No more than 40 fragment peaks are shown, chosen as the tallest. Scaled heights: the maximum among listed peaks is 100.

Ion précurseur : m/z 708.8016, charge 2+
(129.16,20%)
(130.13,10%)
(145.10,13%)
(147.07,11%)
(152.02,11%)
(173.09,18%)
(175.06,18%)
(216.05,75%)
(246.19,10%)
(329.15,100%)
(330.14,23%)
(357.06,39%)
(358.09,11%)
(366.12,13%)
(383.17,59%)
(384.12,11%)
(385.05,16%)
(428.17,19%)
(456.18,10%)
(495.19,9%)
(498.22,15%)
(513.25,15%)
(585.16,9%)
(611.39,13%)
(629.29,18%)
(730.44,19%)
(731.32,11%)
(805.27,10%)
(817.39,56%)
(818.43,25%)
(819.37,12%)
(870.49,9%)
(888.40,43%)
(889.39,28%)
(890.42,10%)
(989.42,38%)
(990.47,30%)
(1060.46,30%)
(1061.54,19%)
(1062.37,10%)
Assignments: [(175.06, "y1 +R"), (246.19, "y2 +A"), (383.17, "y3 +H"), (498.22, "y4 +D"), (629.29, "y5 +M"), (730.44, "y6 +T"), (817.39, "y7 +S"), (888.40, "y8 +A"), (989.42, "y9 +T"), (495.19, "y9 2+"), (1060.46, "y10 +A"), (357.06, "b2 +Y(+79.97)L"), (428.17, "b3 +A"), (216.05, "a1"), (329.15, "a2"), (366.12, "y3-NH3 or y6 2+"), (358.09, "b2 M+1"), (384.12, "y3 M+1"), (731.32, "y6 M+1"), (818.43, "y7 M+1"), (889.39, "y8 M+1"), (1061.54, "y10 M+1")]
Call: Y(+79.97)LATASTMDHAR - 99%
Precursor mass error: -1.3 ppm
Bonds covered: 10 of 11
Organism: Mus musculus
Observed mass: 1415.589 Da
Order not fixed by the main ion series: Y1-L2

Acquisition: Organism(s): Mus musculus. These spectra were measured on Orbitrap Fusion Lumos. Fragment masses are of low resolution, good to about 0.5 m/z.